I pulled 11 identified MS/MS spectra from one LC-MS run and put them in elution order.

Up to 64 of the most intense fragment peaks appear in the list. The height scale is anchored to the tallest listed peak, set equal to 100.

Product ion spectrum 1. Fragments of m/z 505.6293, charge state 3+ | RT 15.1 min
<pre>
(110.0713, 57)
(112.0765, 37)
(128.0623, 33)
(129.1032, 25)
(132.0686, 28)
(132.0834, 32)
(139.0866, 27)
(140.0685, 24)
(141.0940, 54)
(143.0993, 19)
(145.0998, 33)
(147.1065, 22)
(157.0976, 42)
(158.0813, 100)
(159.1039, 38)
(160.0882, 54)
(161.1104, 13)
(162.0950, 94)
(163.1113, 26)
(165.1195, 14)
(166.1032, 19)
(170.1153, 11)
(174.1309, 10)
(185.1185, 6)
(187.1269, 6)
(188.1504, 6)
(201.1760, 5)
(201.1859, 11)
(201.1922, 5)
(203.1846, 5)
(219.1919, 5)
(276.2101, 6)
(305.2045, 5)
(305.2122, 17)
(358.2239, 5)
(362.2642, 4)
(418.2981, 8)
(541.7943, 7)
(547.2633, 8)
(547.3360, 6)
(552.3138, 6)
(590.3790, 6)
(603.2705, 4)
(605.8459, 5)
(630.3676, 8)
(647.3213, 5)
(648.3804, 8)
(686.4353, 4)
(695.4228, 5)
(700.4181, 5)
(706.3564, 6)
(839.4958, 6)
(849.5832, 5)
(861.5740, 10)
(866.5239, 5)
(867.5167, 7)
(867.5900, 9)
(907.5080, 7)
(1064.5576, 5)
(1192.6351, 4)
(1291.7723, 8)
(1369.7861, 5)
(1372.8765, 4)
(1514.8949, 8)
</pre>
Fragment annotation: 867.5167: y4, 418.2981: b1, 547.3360: b2, 648.3804: b3, 1064.5576: b6, 630.3676: b3-H2O, 305.2122: cleaved tag
Putative peptide: [iTRAQ8plex]-IETMREK[iTRAQ8plex]
Probability: 90%

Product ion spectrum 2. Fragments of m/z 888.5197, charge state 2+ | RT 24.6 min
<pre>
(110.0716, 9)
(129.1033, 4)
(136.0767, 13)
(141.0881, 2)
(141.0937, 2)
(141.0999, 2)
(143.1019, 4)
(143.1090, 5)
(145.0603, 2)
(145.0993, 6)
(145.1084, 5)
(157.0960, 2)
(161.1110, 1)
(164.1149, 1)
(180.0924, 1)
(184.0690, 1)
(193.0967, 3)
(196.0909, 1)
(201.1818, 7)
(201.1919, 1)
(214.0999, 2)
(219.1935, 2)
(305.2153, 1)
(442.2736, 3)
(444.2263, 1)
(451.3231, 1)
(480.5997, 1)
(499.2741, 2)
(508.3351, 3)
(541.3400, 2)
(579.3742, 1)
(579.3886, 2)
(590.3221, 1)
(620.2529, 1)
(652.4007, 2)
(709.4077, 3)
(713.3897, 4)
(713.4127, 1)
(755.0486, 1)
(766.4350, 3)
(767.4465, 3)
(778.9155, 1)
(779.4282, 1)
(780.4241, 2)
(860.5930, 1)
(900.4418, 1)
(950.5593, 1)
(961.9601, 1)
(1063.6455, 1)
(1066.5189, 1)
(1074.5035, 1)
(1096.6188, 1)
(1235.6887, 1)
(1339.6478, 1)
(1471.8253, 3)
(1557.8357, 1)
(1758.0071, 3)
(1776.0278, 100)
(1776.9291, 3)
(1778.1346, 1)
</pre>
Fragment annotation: 451.3231: y1, 508.3351: y2, 579.3742: y3, 950.5593: y7, 1063.6455: y8, 1235.6887: y10, 442.2736: b1, 541.3400: b2, 713.3897: b4, 499.2741: b7++, 1096.6188: b8, 590.3221: b9-H2O++, 1776.0278: precursor, 110.0716: Imm-H, 305.2153: cleaved tag
Putative peptide: [iTRAQ8plex]-HVGDLGNVTAGK[iTRAQ8plex]
Probability: 90%

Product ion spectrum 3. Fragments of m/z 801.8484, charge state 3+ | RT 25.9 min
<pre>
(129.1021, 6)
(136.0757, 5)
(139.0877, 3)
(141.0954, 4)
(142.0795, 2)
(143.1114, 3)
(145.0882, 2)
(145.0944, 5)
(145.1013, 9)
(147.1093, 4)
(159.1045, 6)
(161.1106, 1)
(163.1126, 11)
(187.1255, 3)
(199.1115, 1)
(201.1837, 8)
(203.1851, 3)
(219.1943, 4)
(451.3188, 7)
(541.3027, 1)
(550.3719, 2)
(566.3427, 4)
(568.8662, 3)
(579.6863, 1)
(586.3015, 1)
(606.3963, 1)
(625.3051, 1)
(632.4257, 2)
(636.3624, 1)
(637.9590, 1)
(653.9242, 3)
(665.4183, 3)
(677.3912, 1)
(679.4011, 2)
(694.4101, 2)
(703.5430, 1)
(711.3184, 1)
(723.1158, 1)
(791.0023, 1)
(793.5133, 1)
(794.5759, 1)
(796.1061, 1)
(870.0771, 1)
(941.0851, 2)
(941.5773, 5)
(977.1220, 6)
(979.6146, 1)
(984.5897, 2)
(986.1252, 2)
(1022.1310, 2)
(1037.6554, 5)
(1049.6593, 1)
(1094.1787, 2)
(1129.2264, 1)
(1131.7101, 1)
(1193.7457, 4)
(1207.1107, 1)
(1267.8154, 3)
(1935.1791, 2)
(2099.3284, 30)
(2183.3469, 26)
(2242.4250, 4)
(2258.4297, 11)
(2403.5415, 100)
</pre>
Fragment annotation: 451.3188: y1, 566.3427: y2, 665.4183: y3, 1267.8154: y6, 1037.6554: b5, 568.8662: b6++, 1193.7457: b7, 653.9242: b8++, 870.0771: b9++, 977.1220: b11++, 1935.1791: b11-H2O, 2403.5415: precursor
Putative peptide: [iTRAQ8plex]-SK[iTRAQ8plex]GGVVGIK[iTRAQ8plex]VDK[iTRAQ8plex]
Probability: 90%

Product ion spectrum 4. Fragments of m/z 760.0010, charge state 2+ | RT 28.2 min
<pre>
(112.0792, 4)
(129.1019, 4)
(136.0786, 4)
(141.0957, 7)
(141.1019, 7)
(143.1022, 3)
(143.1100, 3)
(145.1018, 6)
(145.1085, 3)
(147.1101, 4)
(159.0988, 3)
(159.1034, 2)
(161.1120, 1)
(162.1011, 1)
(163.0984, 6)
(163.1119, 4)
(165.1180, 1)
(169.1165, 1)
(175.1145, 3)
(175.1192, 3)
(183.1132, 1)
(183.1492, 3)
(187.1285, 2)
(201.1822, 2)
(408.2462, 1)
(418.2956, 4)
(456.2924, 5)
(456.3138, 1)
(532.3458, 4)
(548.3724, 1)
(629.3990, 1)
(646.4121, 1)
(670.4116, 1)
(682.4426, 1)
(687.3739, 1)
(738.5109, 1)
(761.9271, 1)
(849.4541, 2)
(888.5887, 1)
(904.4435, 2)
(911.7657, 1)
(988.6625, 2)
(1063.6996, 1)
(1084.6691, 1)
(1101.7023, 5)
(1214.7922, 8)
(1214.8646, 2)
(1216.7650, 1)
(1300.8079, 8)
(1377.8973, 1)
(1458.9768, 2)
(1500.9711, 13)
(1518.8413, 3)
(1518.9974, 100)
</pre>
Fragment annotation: 175.1192: y1, 456.2924: y4, 888.5887: y5, 1101.7023: y7, 418.2956: b1, 532.3458: b2, 1063.6996: b4, 1084.6691: y7-NH3, 1518.9974: precursor
Putative peptide: [iTRAQ8plex]-LNVK[iTRAQ8plex]PLAR
Probability: 90%

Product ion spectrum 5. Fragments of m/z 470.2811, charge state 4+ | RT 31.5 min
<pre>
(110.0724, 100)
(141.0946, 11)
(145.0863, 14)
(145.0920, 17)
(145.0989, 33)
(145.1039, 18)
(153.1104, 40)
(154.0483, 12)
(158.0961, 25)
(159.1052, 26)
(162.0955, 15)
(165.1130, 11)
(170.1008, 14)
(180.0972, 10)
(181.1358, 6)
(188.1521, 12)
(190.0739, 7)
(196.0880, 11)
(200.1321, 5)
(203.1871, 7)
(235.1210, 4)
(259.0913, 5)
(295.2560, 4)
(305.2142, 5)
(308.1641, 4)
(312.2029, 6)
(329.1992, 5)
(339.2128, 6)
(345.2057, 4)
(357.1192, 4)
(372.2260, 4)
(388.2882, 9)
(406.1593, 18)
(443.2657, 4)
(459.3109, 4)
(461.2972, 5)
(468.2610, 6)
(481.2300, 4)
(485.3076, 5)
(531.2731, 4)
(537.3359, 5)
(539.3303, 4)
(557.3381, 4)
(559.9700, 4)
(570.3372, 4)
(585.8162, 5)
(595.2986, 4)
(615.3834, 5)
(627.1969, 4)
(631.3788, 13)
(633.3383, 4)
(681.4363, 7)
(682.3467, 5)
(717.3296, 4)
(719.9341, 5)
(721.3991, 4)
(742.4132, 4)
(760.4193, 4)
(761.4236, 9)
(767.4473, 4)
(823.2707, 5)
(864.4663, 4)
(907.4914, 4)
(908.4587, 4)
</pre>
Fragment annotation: 631.3788: y5, 760.4193: y6, 907.4914: y7, 539.3303: b2, 372.2260: y3-NH3, 485.3076: y4-NH3, 742.4132: y6-H2O, 406.1593: int. FEE, 110.0724: Imm-H, 305.2142: cleaved tag
Putative peptide: [iTRAQ8plex]-HPK[iTRAQ8plex]FEEILTR
Probability: 90%

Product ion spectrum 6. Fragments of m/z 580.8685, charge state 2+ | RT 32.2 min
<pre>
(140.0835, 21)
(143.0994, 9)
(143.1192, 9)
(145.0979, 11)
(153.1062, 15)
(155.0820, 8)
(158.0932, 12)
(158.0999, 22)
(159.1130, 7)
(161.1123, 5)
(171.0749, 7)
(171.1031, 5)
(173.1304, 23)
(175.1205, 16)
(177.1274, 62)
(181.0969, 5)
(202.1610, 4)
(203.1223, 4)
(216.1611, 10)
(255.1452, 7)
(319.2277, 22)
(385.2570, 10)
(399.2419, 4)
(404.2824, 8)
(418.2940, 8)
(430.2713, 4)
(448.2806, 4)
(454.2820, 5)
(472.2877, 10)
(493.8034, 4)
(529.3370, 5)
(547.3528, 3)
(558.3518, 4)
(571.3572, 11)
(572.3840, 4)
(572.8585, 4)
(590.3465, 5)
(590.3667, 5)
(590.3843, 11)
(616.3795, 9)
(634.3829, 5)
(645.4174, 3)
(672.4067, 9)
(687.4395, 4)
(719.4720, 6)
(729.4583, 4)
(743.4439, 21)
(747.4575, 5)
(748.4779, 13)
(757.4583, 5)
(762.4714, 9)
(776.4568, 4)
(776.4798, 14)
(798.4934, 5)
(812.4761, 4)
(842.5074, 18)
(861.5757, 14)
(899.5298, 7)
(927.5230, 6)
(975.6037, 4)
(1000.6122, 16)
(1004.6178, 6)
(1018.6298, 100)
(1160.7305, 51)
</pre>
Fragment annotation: 175.1205: y1, 385.2570: y3, 472.2877: y4, 757.4583: y7, 404.2824: b1, 776.4798: b5, 158.0932: y1-NH3, 255.1452: y2-NH3, 454.2820: y4-H2O, 1160.7305: precursor
Putative peptide: [iTRAQ8plex]-VTIASLPR
Probability: 85%

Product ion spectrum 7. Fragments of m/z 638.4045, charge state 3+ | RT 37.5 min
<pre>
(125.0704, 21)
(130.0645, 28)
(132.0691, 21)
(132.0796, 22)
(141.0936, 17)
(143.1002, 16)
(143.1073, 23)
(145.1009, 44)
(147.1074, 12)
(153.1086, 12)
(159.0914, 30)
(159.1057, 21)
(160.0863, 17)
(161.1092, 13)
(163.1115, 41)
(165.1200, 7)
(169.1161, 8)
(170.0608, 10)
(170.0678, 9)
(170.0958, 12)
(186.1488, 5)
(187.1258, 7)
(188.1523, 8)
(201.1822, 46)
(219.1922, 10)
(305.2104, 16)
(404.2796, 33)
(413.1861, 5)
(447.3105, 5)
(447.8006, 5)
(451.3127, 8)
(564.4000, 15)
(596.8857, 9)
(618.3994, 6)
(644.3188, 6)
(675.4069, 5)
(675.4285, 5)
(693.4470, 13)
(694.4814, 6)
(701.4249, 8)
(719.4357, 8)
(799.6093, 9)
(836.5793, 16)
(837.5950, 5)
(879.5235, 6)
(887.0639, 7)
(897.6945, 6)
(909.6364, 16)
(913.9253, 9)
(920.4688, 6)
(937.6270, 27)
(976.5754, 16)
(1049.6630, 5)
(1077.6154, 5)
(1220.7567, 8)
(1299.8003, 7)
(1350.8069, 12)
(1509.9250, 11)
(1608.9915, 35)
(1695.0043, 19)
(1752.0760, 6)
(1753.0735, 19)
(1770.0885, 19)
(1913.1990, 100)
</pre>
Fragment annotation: 451.3127: y1, 564.4000: y2, 693.4470: y3, 879.5235: y4, 976.5754: y5, 1077.6154: y6, 1509.9250: y7, 404.2796: b1, 836.5793: b2, 937.6270: b3, 1220.7567: b5, 675.4069: b6++, 675.4285: y3-H2O, 909.6364: a3, 1913.1990: precursor, 159.0914: Imm-W, 305.2104: cleaved tag
Putative peptide: [iTRAQ8plex]-VK[iTRAQ8plex]TPWELK[iTRAQ8plex]
Probability: 99%

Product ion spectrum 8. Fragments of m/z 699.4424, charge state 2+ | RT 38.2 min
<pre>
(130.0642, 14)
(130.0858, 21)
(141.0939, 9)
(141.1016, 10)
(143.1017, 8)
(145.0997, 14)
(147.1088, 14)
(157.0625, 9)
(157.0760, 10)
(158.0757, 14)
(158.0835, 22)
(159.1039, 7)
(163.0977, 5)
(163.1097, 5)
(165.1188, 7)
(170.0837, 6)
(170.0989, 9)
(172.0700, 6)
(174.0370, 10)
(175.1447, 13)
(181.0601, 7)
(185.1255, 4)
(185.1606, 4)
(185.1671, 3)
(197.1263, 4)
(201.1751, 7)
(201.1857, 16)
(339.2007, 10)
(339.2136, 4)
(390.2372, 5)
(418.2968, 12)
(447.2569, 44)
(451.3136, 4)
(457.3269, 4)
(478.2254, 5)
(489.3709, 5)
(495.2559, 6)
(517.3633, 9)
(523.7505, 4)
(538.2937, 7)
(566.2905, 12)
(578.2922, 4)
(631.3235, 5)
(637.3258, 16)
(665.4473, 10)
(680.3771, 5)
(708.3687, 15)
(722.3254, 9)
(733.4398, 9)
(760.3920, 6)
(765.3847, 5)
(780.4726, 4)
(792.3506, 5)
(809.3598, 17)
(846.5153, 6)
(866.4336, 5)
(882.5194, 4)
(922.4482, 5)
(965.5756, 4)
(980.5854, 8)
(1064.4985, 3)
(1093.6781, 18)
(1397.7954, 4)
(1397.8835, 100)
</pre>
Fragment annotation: 451.3136: y1, 665.4473: y3, 780.4726: y4, 980.5854: y6, 418.2968: b1, 517.3633: b2, 733.4398: b4, 846.5153: b5, 489.3709: a2, 1397.8835: precursor
Putative peptide: [iTRAQ8plex]-LVTDLTK[iTRAQ8plex]
Probability: 90%

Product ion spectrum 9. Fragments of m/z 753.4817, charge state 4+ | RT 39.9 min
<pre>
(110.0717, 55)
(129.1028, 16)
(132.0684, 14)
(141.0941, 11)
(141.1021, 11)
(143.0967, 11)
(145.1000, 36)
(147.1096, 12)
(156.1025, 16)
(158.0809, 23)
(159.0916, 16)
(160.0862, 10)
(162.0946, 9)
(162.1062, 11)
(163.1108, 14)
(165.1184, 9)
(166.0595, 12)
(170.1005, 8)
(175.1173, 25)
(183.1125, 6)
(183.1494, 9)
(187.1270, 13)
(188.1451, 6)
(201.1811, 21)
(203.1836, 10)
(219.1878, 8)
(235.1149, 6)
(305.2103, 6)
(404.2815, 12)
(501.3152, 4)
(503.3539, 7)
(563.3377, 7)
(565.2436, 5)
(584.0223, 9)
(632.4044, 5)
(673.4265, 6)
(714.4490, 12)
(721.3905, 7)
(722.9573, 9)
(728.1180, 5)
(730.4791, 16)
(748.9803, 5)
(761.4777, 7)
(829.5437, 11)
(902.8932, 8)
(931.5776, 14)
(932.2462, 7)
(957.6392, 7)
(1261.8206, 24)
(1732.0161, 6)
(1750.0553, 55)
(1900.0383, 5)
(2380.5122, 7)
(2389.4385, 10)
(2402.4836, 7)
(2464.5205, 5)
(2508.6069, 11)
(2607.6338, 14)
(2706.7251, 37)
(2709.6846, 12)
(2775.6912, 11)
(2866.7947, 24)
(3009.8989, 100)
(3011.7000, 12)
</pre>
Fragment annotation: 175.1173: y1, 722.9573: y9++, 1750.0553: y12, 584.0223: y12+++, 728.1180: y13+++, 2380.5122: y15, 2607.6338: y17, 404.2815: b1, 503.3539: b2, 730.4791: b4, 829.5437: b5, 1261.8206: b6, 714.4490: y9-NH3++, 748.9803: precursor-H2O++++, 110.0717: Imm-H, 305.2103: cleaved tag
Putative peptide: [iTRAQ8plex]-VVQVVK[iTRAQ8plex]PHAPLIK[iTRAQ8plex]FPNRR
Probability: 90%

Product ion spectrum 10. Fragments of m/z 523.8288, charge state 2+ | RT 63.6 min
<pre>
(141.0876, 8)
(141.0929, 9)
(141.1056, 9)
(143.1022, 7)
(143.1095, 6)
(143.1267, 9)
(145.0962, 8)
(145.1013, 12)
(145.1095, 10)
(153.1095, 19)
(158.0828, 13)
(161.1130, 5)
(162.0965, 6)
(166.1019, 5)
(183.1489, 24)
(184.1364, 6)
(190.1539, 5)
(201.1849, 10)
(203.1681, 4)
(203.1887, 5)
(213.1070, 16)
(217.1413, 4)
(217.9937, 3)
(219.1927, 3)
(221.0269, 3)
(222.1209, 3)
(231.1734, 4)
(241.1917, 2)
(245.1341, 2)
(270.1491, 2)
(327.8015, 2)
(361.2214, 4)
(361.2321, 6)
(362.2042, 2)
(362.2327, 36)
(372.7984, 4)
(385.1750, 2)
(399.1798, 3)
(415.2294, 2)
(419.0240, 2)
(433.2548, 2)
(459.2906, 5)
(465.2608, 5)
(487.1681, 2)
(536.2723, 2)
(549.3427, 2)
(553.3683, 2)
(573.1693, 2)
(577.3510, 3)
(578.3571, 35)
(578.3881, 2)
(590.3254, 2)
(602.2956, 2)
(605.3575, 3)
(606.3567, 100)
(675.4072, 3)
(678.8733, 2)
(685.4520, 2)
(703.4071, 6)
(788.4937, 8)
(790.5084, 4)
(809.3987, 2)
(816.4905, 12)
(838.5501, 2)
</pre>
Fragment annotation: 231.1734: y2, 362.2327: b1, 459.2906: b2, 606.3567: b3, 703.4071: b4, 816.4905: b5, 578.3571: a3, 788.4937: a5
Putative peptide: [iTRAQ8plex]-GPFPIIV
Probability: 85%

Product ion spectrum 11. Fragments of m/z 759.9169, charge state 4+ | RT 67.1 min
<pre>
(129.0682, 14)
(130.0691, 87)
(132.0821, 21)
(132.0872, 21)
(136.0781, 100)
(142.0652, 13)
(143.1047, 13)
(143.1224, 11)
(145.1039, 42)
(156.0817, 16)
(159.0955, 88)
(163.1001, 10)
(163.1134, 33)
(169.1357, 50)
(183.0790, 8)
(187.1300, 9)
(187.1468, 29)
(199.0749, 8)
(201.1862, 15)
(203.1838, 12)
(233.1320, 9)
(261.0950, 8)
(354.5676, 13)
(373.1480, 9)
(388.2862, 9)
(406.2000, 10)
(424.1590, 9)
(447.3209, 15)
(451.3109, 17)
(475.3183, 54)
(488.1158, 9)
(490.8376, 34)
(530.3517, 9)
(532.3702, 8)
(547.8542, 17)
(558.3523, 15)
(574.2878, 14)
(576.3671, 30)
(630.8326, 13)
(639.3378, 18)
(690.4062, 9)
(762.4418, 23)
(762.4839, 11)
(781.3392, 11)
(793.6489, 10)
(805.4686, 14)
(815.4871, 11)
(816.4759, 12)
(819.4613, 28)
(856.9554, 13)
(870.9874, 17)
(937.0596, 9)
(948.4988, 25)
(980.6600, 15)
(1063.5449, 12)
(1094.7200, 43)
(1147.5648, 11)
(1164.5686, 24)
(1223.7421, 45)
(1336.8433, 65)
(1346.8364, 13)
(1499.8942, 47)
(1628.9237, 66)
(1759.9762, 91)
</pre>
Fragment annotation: 451.3109: y1, 980.6600: y3, 490.8376: y3++, 1094.7200: y4, 547.8542: y4++, 1223.7421: y5, 1336.8433: y6, 1499.8942: y7, 1628.9237: y8, 1759.9762: y9, 475.3183: b2, 576.3671: b3, 762.4418: b4, 819.4613: b5, 948.4988: b6, 1063.5449: b7, 1164.5686: b8, 558.3523: b3-H2O, 447.3209: a2, 373.1480: int. WGE, 136.0781: Imm-Y
Putative peptide: [iTRAQ8plex]-GITWGEDTLMEYLENPK[iTRAQ8plex]K[iTRAQ8plex]
Probability: 99%

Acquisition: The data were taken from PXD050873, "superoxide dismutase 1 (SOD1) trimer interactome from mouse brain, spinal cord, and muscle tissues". Organism of origin: Mus musculus. The sample: genotype: wild type; material: skeletal muscle; extract: bead-bound proteins from SOD1 pull-down. The enzyme used for digestion was trypsin. Run on 5800 TOF/TOF.